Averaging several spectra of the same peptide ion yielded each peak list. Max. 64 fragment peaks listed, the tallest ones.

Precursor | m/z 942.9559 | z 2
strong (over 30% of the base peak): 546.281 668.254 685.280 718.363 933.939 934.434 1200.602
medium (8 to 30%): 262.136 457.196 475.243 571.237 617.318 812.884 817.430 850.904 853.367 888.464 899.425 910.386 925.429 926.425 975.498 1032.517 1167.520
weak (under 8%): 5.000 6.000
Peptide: SPGNTNNPAGSAVTAANVDK, almost certain, 99%
Residues whose order the peaks leave open: G3-T5, P8-A9, N17-V18, D19-K20
Matched peaks: 262.14 -> y2; 475.24 -> y4; 546.28 -> y5; 617.32 -> y6; 718.36 -> y7; 817.43 -> y8; 888.46 -> y9; 975.50 -> y10; 1032.52 -> y11; 1200.60 -> y13; 850.90 -> y18 2+; 899.43 -> y19 2+; 457.20 -> b5; 571.24 -> b6; 685.28 -> b7; 853.37 -> b9; 910.39 -> b10; 1167.52 -> b13; 668.25 -> b7-NH3; 933.94 -> parent-H2O 2+; 934.43 -> parent-NH3 2+

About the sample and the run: Taxon: Zea mays. Peptide fragmentation: CID.